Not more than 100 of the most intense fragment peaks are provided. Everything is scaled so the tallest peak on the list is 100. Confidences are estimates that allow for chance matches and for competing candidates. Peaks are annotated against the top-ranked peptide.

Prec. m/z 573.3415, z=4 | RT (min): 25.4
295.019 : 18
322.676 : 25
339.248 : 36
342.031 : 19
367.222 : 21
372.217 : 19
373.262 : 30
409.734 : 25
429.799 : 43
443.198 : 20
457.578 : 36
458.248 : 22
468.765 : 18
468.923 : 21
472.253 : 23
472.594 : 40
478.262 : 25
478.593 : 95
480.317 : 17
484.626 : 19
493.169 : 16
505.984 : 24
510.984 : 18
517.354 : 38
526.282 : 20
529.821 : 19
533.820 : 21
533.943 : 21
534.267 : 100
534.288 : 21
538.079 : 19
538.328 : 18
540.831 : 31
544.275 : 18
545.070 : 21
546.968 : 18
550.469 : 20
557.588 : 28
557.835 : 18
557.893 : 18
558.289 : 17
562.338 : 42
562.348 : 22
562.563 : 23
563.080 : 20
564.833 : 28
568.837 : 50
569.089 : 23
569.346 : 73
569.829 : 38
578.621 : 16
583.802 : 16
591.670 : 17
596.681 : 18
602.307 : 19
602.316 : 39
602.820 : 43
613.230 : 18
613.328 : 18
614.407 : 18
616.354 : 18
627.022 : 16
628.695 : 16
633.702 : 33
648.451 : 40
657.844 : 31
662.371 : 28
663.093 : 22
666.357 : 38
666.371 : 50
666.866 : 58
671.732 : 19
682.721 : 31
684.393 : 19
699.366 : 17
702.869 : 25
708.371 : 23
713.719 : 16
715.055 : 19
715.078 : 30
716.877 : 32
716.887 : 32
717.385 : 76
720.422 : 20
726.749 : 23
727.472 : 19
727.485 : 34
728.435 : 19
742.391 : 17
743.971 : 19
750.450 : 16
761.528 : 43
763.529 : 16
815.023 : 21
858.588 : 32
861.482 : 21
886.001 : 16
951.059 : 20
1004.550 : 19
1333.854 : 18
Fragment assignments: 322.676 (b(5)-H2O 2+); 372.217 (b(6)-H2O 2+); 429.799 (y(7) 2+); 478.262 (b(12) 3+); 480.317 (y(8) 2+); 517.354 (LKKF internal); 534.267 (b(4)); 568.837 (precursor-H2O 4+); 569.089 (precursor-NH3 4+); 602.307 (b(10) 2+); 614.407 (PLKKF internal); 633.702 (b(16) 3+); 648.451 (y(5)); 657.844 (b(11)-NH3 2+); 662.371 (b(5)); 666.357 (b(11) 2+); 682.721 (b(17) 3+); 708.371 (b(12)-NH3 2+); 716.877 (b(12) 2+); 720.422 (b(18) 3+); 727.485 (PLKKFL internal); 761.528 (y(6)); 858.588 (y(7)); 886.001 (b(15) 2+)
Assignment: RVYDKVQNEAKTPLKKFLL
Confidence: very strong
Modified residues: none; Molecular formula: C106H176N28O28; Mass error: +7.0 ppm; Intensity explained: 29%; Bonds covered: 11 of 18; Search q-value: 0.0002; Source protein: Long-chain-fatty-acid--CoA ligase 5 (Acsl5, Q8JZR0); Position in protein: 357-375; Taxon: Mus musculus; Neutral mass: 2289.337 Da

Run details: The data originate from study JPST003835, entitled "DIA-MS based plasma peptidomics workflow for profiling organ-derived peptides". The sample material stems from Mus musculus. Sample details: material: liver; extract: endogenous peptide extract. No enzymatic digestion preceded the measurement of these peptides. Spectra from timsTOF HT.